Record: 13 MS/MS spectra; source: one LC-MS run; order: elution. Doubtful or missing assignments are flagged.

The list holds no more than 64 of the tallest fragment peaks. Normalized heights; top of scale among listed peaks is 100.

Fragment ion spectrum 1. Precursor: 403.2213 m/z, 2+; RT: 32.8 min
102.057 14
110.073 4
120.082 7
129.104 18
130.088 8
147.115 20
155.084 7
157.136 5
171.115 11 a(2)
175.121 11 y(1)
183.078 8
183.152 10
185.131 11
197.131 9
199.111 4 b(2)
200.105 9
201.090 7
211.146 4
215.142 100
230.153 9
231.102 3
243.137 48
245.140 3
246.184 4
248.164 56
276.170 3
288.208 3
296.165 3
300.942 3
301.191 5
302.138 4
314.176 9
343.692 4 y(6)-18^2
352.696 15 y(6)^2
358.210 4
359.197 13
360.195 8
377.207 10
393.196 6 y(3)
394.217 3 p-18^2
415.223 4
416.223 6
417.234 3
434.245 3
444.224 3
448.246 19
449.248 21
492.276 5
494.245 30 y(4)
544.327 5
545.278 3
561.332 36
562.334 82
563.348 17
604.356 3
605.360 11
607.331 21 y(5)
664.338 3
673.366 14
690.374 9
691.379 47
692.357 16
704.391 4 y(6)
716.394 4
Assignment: TPLTSMR (probable, 90%)
Modified residues: none
Intensity explained: 13%
Precursor neutral mass: 804.428 Da

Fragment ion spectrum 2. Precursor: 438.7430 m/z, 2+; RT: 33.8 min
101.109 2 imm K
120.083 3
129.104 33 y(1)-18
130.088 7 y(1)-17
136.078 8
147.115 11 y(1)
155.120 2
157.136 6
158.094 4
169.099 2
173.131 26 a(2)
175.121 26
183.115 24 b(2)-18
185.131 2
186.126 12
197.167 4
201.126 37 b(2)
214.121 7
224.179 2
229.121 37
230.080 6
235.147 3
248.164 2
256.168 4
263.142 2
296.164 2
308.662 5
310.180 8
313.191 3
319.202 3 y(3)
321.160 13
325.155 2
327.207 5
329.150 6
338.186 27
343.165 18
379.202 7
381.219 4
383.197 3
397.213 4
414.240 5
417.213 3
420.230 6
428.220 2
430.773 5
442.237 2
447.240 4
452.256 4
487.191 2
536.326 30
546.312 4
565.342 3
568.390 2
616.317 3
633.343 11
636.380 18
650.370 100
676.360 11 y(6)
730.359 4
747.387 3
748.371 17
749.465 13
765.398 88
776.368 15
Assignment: SIDIETAK (likely, 80%) or other (unlikely, 20%)
Precursor neutral mass: 875.471 Da
Another precursor seems to contribute: KLALAAYK/2 at m/z 439.28, with 310.180 -> y(2), 381.219 -> y(3), 452.256 -> y(4), 565.342 -> y(5), 568.390 -> b(6), 636.380 -> y(6), 749.465 -> y(7)

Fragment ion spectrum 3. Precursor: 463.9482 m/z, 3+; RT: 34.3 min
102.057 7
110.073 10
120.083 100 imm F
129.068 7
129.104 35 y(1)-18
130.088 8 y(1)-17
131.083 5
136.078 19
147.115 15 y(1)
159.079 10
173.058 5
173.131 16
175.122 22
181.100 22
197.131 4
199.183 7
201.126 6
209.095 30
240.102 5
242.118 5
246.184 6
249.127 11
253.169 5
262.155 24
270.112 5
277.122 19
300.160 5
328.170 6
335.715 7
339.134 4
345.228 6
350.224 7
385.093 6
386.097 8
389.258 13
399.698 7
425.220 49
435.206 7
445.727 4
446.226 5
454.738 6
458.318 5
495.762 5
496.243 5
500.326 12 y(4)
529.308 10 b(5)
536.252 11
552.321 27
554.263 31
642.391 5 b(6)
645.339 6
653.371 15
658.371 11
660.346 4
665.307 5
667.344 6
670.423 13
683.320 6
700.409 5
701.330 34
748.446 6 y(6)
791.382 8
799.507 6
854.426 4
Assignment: TKDALIFTPQKK (probable, 90%)
Modified residues: none
Intensity explained: 24%
Precursor neutral mass: 1388.823 Da

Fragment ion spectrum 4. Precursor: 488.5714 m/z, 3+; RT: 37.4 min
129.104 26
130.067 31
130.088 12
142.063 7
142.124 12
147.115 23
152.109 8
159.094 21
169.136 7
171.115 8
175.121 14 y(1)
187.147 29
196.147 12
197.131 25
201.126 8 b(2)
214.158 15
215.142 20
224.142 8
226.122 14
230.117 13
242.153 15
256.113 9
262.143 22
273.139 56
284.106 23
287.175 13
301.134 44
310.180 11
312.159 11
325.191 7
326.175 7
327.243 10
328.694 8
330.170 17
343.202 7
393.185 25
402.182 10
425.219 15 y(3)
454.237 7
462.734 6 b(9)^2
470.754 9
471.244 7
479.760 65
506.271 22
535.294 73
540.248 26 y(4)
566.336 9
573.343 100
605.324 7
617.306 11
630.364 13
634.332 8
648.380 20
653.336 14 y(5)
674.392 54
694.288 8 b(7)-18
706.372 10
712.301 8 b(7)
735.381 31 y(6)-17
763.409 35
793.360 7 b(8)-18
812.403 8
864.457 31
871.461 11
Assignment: SIDHDGSVLDYSR (probable, 90%)
Modified residues: none
Intensity explained: 11%
Precursor neutral mass: 1462.692 Da
Another precursor seems to contribute: LTDIPQYK/2 at m/z 489.28, with 147.115 -> y(1), 215.142 -> b(2), 310.180 -> y(2), 330.170 -> b(3), 535.294 -> y(4), 648.380 -> y(5), 763.409 -> y(6), 864.457 -> y(7)

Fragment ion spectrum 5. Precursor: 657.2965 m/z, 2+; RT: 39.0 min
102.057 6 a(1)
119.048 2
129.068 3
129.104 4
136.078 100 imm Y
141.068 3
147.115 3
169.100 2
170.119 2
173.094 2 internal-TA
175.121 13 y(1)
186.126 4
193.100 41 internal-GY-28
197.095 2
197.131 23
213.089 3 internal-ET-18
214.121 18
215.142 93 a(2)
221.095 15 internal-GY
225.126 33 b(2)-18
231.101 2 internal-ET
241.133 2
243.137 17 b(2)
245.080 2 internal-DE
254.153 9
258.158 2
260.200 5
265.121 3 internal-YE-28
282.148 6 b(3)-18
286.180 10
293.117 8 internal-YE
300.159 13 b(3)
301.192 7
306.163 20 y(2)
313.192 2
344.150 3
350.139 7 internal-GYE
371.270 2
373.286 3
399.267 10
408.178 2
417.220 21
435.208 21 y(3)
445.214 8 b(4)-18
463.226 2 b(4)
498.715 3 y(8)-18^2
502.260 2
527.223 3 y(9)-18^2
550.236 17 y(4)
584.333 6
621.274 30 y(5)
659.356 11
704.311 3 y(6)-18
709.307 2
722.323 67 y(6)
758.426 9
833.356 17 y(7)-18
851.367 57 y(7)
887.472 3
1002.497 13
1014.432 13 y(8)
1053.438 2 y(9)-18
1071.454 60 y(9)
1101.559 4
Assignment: ELGYETADEMR (confident, 99%)
Modified residues: none
Intensity explained: 78%
Precursor neutral mass: 1312.578 Da

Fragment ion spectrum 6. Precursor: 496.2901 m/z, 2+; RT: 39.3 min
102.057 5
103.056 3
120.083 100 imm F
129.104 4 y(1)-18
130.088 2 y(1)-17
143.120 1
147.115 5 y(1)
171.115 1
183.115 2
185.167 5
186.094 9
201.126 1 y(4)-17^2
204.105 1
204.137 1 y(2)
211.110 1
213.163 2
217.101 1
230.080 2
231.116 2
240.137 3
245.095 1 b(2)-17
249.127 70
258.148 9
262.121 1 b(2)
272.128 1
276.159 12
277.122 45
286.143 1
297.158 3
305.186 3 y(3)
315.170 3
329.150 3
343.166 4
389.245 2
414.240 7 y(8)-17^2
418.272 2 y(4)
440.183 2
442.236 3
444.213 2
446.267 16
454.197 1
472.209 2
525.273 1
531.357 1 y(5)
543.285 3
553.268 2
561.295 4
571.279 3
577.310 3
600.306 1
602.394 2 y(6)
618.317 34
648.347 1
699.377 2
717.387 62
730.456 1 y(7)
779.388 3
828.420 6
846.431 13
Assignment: FNQALITGK (confident, 99%)
Modified residues: none
Intensity explained: 27%
Precursor neutral mass: 990.566 Da
Another precursor seems to contribute: FEVGDGIEK/2 at m/z 497.25, with 276.159 -> y(2), 277.122 -> b(2), 389.245 -> y(3), 446.267 -> y(4), 561.295 -> y(5), 618.317 -> y(6), 717.387 -> y(7), 846.431 -> y(8)

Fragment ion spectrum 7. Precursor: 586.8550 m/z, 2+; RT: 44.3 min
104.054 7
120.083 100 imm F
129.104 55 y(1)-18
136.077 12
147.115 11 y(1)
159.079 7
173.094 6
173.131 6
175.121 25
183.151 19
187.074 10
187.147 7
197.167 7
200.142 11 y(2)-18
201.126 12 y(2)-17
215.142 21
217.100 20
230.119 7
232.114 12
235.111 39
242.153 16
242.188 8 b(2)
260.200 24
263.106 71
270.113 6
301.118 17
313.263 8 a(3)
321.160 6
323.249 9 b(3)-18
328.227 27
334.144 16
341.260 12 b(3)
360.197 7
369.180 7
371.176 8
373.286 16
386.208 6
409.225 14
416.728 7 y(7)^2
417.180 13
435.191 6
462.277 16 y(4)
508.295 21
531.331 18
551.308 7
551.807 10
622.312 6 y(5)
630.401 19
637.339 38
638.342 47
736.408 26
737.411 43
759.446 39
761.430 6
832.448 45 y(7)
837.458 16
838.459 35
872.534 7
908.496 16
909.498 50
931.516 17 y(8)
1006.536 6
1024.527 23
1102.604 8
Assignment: KIVPLC(+57.02)PFAK (confident, 99%)
Modified residues: carbamidomethylation on C6
Intensity explained: 26%
Precursor neutral mass: 1171.695 Da
Another precursor seems to contribute: FDATVEVAYR/2 at m/z 585.80, with 175.121 -> y(1), 263.106 -> b(2), 334.144 -> b(3), 409.225 -> y(3), 435.191 -> b(4), 508.295 -> y(4), 637.339 -> y(5), 736.408 -> y(6), 837.458 -> y(7), 908.496 -> y(8)

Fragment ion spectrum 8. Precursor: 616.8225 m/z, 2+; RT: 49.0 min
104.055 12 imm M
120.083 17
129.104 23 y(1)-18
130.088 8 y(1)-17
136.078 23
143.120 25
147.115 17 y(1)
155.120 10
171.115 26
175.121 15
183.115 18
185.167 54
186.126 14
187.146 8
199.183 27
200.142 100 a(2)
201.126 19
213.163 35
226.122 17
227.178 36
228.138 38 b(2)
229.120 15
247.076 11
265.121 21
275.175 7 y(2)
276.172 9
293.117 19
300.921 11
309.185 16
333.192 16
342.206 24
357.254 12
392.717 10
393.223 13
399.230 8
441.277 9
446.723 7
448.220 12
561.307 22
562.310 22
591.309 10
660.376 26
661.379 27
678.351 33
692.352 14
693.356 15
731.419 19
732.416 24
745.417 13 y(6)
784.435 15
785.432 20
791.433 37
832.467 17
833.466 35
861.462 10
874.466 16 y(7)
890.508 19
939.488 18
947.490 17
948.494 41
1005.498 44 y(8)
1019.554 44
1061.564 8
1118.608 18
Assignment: NIMELDELQK (confident, 99%)
Modified residues: none
Intensity explained: 21%
Precursor neutral mass: 1231.630 Da
Another precursor seems to contribute: LGLDTAVIDSAR/2 at m/z 615.85, with 171.115 -> b(2), 175.121 -> y(1), 333.192 -> y(3), 399.230 -> b(4), 448.220 -> y(4), 561.307 -> y(5), 660.376 -> y(6), 731.419 -> y(7), 832.467 -> y(8), 947.490 -> y(9)

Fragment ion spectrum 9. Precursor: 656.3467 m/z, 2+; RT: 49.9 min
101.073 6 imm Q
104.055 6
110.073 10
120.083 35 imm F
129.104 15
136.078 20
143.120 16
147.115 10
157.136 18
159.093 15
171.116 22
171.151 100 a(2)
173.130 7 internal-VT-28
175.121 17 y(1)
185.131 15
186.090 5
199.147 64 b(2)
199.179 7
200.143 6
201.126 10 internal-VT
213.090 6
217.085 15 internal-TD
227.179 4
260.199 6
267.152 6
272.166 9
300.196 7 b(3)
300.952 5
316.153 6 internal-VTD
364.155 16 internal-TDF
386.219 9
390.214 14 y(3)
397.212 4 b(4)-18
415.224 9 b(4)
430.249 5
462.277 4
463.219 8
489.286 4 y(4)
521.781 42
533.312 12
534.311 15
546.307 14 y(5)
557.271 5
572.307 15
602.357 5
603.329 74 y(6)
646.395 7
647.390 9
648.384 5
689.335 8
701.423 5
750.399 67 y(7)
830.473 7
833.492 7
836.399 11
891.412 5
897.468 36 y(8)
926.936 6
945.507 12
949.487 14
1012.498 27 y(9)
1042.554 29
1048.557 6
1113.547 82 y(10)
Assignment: VVTDFFGGVSQR (confident, 99%)
Modified residues: none
Intensity explained: 58%
Precursor neutral mass: 1310.679 Da
Another precursor seems to contribute: IAMDYADHVIFTSDNPR/3 at m/z 655.65, with 185.131 -> b(2), 386.219 -> y(3), 689.335 -> y(6), 836.399 -> y(7), 949.487 -> y(8), 1048.557 -> y(9)

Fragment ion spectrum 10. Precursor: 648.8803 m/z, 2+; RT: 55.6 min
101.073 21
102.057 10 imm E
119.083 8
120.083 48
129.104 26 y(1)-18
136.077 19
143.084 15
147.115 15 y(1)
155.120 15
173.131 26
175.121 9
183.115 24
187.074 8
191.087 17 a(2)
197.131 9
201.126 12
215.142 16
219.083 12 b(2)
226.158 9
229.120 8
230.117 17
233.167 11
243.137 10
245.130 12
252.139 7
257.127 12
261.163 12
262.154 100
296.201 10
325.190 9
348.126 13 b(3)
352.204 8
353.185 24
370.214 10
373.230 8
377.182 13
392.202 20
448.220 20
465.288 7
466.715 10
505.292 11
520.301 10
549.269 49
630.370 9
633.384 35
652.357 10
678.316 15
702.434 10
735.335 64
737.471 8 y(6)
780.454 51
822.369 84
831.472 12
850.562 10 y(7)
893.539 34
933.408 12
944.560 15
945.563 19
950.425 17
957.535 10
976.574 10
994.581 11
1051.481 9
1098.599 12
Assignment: SMEVILNHLLK (probable, 90%)
Modified residues: none
Intensity explained: 9%
Precursor neutral mass: 1295.746 Da
Another precursor seems to contribute: KPFFIFLTQSGETADSR/3 at m/z 648.68, with 175.121 -> y(1), 226.158 -> b(2), 262.154 -> y(2), 373.230 -> b(3), 377.182 -> y(3), 448.220 -> y(4), 520.301 -> b(4), 549.269 -> y(5), 633.384 -> b(5), 678.316 -> y(6), 735.335 -> y(7), 780.454 -> b(6), 822.369 -> y(8), 893.539 -> b(7), 950.425 -> y(9), 1051.481 -> y(10)

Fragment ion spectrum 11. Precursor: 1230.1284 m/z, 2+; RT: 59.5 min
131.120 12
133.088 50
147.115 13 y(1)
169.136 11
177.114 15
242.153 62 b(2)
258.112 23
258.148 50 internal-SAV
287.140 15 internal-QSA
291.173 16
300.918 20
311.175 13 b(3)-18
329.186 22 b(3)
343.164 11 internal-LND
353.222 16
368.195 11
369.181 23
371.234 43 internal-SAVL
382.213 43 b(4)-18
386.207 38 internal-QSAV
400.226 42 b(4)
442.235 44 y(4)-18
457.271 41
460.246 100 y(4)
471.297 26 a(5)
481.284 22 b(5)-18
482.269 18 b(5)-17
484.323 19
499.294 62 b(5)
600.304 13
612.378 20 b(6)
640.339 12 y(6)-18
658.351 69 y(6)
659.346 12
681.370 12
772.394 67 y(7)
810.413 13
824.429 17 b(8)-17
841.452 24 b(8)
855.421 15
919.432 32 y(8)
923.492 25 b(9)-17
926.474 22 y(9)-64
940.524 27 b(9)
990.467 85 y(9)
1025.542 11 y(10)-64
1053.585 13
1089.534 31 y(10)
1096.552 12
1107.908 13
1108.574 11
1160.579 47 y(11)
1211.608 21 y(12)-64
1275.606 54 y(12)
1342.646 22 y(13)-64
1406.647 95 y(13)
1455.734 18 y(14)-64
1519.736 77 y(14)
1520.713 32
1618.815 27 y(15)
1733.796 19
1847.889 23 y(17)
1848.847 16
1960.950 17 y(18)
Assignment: IQSAVLNDVIMDAVAM(+15.99)NPTPTDK (confident, 99%)
Modified residues: oxidation on M16
Intensity explained: 77%
Precursor neutral mass: 2458.242 Da

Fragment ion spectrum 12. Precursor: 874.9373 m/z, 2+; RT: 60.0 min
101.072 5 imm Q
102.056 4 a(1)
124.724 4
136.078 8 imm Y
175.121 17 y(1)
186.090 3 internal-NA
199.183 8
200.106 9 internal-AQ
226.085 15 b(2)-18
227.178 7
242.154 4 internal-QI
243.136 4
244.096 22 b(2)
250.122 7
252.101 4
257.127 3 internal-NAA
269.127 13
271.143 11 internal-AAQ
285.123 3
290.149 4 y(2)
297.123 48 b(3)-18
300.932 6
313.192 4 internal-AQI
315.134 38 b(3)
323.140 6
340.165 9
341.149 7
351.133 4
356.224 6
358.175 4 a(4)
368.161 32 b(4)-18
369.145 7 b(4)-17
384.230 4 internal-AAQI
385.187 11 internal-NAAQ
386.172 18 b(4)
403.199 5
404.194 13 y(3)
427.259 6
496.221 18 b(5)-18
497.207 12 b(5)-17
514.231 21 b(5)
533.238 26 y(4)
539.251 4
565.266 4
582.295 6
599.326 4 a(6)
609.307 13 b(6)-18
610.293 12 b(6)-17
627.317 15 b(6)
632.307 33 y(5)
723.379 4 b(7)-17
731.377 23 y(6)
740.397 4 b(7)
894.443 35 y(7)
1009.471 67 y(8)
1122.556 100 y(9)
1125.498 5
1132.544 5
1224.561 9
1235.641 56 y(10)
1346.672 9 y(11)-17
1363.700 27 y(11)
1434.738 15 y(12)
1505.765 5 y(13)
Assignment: ENAAQIIDYVVENDR (confident, 99%)
Modified residues: none
Intensity explained: 86%
Precursor neutral mass: 1747.860 Da
Another precursor seems to contribute: LIEAVVETDEELMMK/2 at m/z 875.44, with 227.178 -> b(2), 356.224 -> b(3), 427.259 -> b(4), 1125.498 -> y(9), 1224.561 -> y(10)

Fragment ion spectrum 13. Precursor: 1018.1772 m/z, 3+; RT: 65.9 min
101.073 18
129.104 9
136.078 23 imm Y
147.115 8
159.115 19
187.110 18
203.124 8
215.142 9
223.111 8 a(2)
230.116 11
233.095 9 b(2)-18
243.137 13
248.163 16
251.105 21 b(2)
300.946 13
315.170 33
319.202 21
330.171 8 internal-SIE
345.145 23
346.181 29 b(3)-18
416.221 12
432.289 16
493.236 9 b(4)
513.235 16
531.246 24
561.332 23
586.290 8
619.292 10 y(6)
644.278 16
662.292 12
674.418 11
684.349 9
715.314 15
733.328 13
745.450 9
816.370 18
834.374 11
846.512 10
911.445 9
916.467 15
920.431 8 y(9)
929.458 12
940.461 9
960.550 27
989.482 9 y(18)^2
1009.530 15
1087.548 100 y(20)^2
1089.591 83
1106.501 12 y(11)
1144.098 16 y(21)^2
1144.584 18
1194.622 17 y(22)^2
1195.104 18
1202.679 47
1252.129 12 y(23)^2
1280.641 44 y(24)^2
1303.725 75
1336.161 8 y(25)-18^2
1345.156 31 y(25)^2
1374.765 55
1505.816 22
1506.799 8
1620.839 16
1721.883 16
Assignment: YSIEGDTLPVVIC(+57.02)ELEKGEAMVSENGGR (probable, 90%)
Modified residues: carbamidomethylation on C13
Intensity explained: 30%
Precursor neutral mass: 3051.510 Da
Another precursor seems to contribute: SVQTDMATIENTAIELATK/2 at m/z 1018.53, with 147.115 -> y(1), 187.110 -> b(2), 248.163 -> y(2), 315.170 -> b(3), 319.202 -> y(3), 416.221 -> b(4), 432.289 -> y(4), 531.246 -> b(5), 561.332 -> y(5), 662.292 -> b(6), 674.418 -> y(6), 733.328 -> b(7), 745.450 -> y(7), 834.374 -> b(8), 960.550 -> y(9), 1089.591 -> y(10), 1202.679 -> y(11), 1303.725 -> y(12), 1374.765 -> y(13), 1620.839 -> y(15), 1721.883 -> y(16)

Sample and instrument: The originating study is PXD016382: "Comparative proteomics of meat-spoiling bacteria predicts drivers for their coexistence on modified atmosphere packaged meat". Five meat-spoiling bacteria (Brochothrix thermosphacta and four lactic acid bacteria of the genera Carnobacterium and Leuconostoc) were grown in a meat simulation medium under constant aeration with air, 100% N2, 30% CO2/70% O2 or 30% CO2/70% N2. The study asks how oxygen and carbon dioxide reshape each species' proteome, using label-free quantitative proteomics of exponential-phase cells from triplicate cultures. The proteins had been digested by trypsin. Instrument used: Q Exactive HF-X. Fragmentation used: HCD.